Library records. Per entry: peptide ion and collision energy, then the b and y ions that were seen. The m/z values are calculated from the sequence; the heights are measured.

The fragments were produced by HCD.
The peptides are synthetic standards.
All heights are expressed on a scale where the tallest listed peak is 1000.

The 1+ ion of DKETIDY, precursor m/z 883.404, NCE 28
182.08/12 "y1"
244.13/169 "b2"
297.11/126 "y2"
373.17/348 "b3"
410.19/37 "y3"
474.22/482 "b4"
511.24/76 "y4"
587.30/1000 "b5"
640.28/87 "y5"
702.33/838 "b6"
768.38/91 "y6"

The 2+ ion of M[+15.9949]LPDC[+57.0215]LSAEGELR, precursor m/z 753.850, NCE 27
175.12/20 "y1"
261.13/236 "b2"
288.20/37 "y2"
358.18/13 "b3"
417.25/8 "y3"
473.21/9 "b4"
474.27/58 "y4"
517.75/13 "y9++"
603.31/46 "y5"
623.79/1000 "y11++"
633.24/16 "b5"
674.35/67 "y6"
680.33/28 "y12++"
746.32/19 "b6"
761.38/211 "y7"
833.35/5 "b7"
874.46/72 "y8"
1033.43/11 "b9"
1034.49/98 "y9"
1149.52/64 "y10"
1246.57/788 "y11"
1359.66/15 "y12"

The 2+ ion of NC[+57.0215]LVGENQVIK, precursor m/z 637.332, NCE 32
147.11/192 "y1"
260.20/146 "y2"
275.08/938 "b2"
359.27/58 "y3"
388.16/543 "b3"
487.23/30 "b4"
601.37/134 "y5"
730.41/103 "y6"
787.43/1000 "y7"
886.50/827 "y8"
999.58/343 "y9"

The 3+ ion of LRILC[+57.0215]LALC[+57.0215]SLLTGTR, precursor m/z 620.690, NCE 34
175.12/555 "y1"
333.19/312 "y3"
420.76/214 "b7++"
434.24/649 "y4"
547.32/918 "y5"
600.83/203 "b10++"
656.39/415 "b5"
660.40/232 "y6"
747.44/907 "y7"
769.48/452 "b6"
840.51/1000 "b7"
907.47/807 "y8"
953.60/464 "b8"
1020.55/281 "y9"
1200.66/229 "b10"